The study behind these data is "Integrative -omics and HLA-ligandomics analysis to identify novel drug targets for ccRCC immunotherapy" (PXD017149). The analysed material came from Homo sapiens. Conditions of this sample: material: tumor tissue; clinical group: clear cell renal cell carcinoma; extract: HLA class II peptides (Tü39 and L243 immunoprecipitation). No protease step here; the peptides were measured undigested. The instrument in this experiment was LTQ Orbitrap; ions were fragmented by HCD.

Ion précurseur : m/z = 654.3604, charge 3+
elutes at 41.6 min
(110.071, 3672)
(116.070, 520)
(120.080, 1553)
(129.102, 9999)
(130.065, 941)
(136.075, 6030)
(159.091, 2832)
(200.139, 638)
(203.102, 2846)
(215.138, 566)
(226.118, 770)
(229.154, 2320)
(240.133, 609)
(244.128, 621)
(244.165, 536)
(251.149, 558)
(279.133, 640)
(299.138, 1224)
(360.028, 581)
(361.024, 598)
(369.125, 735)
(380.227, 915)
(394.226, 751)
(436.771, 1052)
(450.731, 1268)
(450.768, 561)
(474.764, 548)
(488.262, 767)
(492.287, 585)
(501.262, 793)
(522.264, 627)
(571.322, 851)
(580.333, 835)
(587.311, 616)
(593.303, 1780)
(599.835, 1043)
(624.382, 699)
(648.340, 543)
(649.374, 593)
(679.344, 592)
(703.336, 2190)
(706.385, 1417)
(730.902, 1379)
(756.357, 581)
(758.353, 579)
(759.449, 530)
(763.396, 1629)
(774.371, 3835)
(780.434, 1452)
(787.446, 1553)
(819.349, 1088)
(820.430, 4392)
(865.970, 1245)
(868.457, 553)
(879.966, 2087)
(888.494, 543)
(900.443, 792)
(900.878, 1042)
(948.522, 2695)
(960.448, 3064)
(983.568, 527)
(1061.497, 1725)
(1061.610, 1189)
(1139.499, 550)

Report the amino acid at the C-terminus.
Tyrosine, Y.

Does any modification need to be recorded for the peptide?
None.

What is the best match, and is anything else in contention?
TGDKVYVHLKNLASRPY
How sure: 0.99

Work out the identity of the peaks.
110.07,immonium H
136.08,immonium Y
279.13,y2
450.73,b8 2+
474.76,y8 2+
501.26,b5
522.26,y4
571.32,b10 2+
593.30,y5
599.84,y10 2+
649.37,y11 2+
706.39,y6
730.90,y12 2+
763.40,b7
780.43,y13 2+
820.43,y7
948.52,y8
1061.61,y9
Likely also present: LPREKYLTWASRQEPS, 3+, precursor 654.35. Ions: y2 203.10, b5 624.38, y6 703.34, y7 774.37, b6 787.45, y8 960.45, y9 1061.50